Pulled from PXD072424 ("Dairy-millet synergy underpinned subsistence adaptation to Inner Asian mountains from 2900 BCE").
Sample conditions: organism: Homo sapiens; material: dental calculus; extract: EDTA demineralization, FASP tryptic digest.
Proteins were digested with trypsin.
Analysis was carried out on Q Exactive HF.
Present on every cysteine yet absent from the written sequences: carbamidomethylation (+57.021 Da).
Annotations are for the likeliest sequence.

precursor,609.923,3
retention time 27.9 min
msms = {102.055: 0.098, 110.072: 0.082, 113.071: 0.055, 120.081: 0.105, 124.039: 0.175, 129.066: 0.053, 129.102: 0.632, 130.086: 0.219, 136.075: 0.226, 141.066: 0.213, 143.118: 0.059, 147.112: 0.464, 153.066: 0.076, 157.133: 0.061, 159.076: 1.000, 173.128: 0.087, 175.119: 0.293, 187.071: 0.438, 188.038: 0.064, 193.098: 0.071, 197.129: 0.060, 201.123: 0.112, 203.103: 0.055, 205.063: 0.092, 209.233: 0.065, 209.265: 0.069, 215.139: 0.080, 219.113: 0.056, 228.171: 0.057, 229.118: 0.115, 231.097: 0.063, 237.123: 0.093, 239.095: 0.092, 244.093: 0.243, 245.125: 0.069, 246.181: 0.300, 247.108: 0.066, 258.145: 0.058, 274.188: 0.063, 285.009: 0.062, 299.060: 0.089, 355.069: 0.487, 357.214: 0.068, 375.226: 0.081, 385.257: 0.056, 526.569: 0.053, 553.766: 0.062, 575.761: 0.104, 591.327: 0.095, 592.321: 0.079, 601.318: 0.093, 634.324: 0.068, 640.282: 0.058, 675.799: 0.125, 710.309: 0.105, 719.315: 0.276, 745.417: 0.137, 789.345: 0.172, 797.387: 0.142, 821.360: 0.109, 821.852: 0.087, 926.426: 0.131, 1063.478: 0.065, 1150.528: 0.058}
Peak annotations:
y1 +K: 147.112
y2 +V: 246.181
y3 +E: 375.226
y5 +CV: 634.324
y6 +Y: 797.387
y7 +E: 926.426
y8 +H: 1063.478
y9 +S: 1150.528
y9^2: 575.761
y10^2 +Q[Deamidated]: 640.282
y11^2 +A: 675.799
y12^2 +S: 719.315
y14^2 +GM[Oxidation]: 821.360
b2 +DA: 187.071
b3 +G: 244.093
y1-H2O: 129.102
y1-NH3: 130.086
y2-H2O: 228.171
y3-H2O: 357.214
y12-H2O^2: 710.309
y14-CH4SO^2: 789.345
a2: 159.076
internal AG: 129.066
internal VE-CO: 201.123
internal GM[Oxidation]: 205.063
internal VE: 229.118
Imm-E: 102.055
Imm-H: 110.072
Imm-Y: 136.075
Candidate: DAGM[Oxidation]SAQ[Deamidated]SHEYCVEVK
Certainty: 0.99
PTMs: oxidation on M4 and deamidation on Q7
Molecular formula: C74H114N20O30S2
Monoisotopic mass: 1826.7451 Da
Bonds covered: 13 of 15
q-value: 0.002
Observed mass: 1826.747 Da